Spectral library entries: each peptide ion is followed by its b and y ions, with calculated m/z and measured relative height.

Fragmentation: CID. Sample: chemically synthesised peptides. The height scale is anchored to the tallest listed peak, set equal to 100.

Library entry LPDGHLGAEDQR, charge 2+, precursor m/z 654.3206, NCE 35
    211.144; I=1 (b2)
    303.178; I=75 (y2)
    317.171; I=1 (b6++)
    326.171; I=2 (b3)
    338.156; I=1 (y6++)
    345.682; I=1 (b7++)
    381.201; I=1 (b8++)
    383.193; I=2 (b4)
    394.698; I=1 (y7++)
    418.204; I=4 (y3)
    463.228; I=4 (y8++)
    491.739; I=18 (y9++)
    503.235; I=1 (b10++)
    520.251; I=16 (b5)
    547.247; I=5 (y4)
    549.252; I=11 (y10++)
    567.265; I=2 (b11++)
    597.779; I=44 (y11++)
    618.284; I=7 (y5)
    633.336; I=28 (b6)
    675.306; I=51 (y6)
    690.357; I=4 (b7)
    761.394; I=5 (b8)
    788.390; I=28 (y7)
    890.437; I=6 (b9)
    925.449; I=6 (y8)
    982.470; I=11 (y9)
    1005.464; I=100 (b10)
    1097.497; I=8 (y10)
    1133.522; I=2 (b11)
    1194.550; I=1 (y11)

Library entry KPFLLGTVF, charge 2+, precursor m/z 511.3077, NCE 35
    166.086; I=34 (y1)
    226.155; I=5 (b2)
    265.155; I=24 (y2)
    300.199; I=1 (b5++)
    366.202; I=2 (y3)
    373.223; I=3 (b3)
    379.234; I=3 (b7++)
    423.224; I=13 (y4)
    428.768; I=19 (b8++)
    486.307; I=14 (b4)
    536.308; I=11 (y5)
    599.392; I=28 (b5)
    649.392; I=2 (y6)
    656.413; I=3 (b6)
    757.461; I=41 (b7)
    796.460; I=5 (y7)
    856.529; I=100 (b8)
    893.513; I=1 (y8)

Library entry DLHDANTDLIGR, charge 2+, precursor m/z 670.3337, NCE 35
    229.118; I=1 (b2)
    232.140; I=3 (y2)
    333.646; I=1 (b6++)
    345.224; I=4 (y3)
    366.177; I=13 (b3)
    384.170; I=1 (b7++)
    430.235; I=1 (y8++)
    458.309; I=16 (y4)
    481.204; I=12 (b4)
    498.225; I=1 (b9++)
    552.241; I=11 (b5)
    556.278; I=100 (y10++)
    573.336; I=5 (y5)
    583.278; I=1 (b11++)
    612.820; I=29 (y11++)
    674.383; I=1 (y6)
    767.332; I=3 (b7)
    788.426; I=15 (y7)
    859.463; I=24 (y8)
    882.359; I=6 (b8)
    974.490; I=49 (y9)
    995.443; I=5 (b9)
    1108.527; I=9 (b10)
    1111.549; I=3 (y10)
    1165.548; I=3 (b11)
    1224.633; I=1 (y11)

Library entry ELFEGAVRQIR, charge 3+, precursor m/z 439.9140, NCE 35
    175.119; I=1 (y1)
    208.634; I=1 (y3++)
    243.134; I=1 (b2)
    286.685; I=8 (y4++)
    288.203; I=1 (y2)
    336.219; I=16 (y5++)
    390.202; I=1 (b3)
    400.248; I=100 (y7++)
    416.262; I=3 (y3)
    464.770; I=51 (y8++)
    519.245; I=1 (b4)
    538.304; I=32 (y9++)
    594.846; I=1 (y10++)
    647.304; I=1 (b6)
    671.431; I=1 (y5)
    1030.532; I=1 (b9)

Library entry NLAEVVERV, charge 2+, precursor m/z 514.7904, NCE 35
    228.134; I=20 (b2)
    274.187; I=5 (y2)
    299.171; I=10 (b3)
    301.187; I=1 (y5++)
    401.227; I=2 (y7++)
    403.230; I=10 (y3)
    428.214; I=20 (b4)
    456.251; I=100 (b8++)
    457.769; I=4 (y8++)
    502.298; I=19 (y4)
    527.282; I=7 (b5)
    601.367; I=16 (y5)
    626.351; I=4 (b6)
    730.409; I=20 (y6)
    755.393; I=3 (b7)
    801.446; I=39 (y7)
    911.495; I=4 (b8)
    914.531; I=1 (y8)

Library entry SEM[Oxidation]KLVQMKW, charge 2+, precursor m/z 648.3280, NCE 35
    205.097; I=3 (y1)
    217.082; I=3 (b2)
    303.152; I=1 (b5++)
    333.192; I=3 (y2)
    346.183; I=1 (y5++)
    364.117; I=1 (b3)
    402.725; I=1 (y6++)
    464.233; I=2 (y3)
    482.236; I=2 (b8++)
    492.212; I=2 (b4)
    540.291; I=6 (y8++)
    546.283; I=17 (b9++)
    592.291; I=100 (y4)
    605.296; I=6 (b5)
    691.360; I=1 (y5)
    704.365; I=1 (b6)
    804.444; I=1 (y6)
    832.423; I=2 (b7)
    932.539; I=1 (y7)
    963.464; I=3 (b8)
    1079.574; I=1 (y8)
    1091.559; I=4 (b9)
    1208.617; I=1 (y9)

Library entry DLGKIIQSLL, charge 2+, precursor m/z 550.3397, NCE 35
    229.118; I=12 (b2)
    245.186; I=13 (y2)
    264.163; I=1 (b5++)
    286.140; I=3 (b3)
    332.218; I=19 (y3)
    384.734; I=7 (b7++)
    407.773; I=3 (y7++)
    414.235; I=23 (b4)
    428.250; I=39 (b8++)
    436.284; I=10 (y8++)
    460.277; I=43 (y4)
    484.792; I=100 (b9++)
    492.826; I=29 (y9++)
    527.319; I=40 (b5)
    573.361; I=9 (y5)
    640.403; I=59 (b6)
    686.445; I=10 (y6)
    768.461; I=71 (b7)
    814.540; I=4 (y7)
    855.493; I=75 (b8)
    871.561; I=16 (y8)
    968.578; I=42 (b9)
    984.645; I=1 (y9)

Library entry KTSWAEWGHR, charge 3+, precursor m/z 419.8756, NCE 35
    156.593; I=4 (y2++)
    159.095; I=24 (b3++)
    175.119; I=12 (y1)
    185.103; I=10 (y3++)
    230.150; I=3 (b2)
    252.134; I=1 (b4++)
    278.143; I=68 (y4++)
    287.653; I=2 (b5++)
    312.178; I=15 (y2)
    317.182; I=4 (b3)
    342.664; I=12 (y5++)
    352.174; I=6 (b6++)
    369.199; I=100 (y3)
    378.183; I=7 (y6++)
    445.214; I=9 (b7++)
    471.222; I=11 (y7++)
    473.725; I=2 (b8++)
    503.261; I=9 (b4)
    514.738; I=28 (y8++)
    542.254; I=6 (b9++)
    555.279; I=78 (y4)
    565.262; I=90 (y9++)
    574.298; I=32 (b5)
    684.321; I=16 (y5)
    703.341; I=37 (b6)
    755.358; I=5 (y6)
    889.420; I=1 (b7)
    941.438; I=1 (y7)
    946.442; I=1 (b8)
    1028.470; I=1 (y8)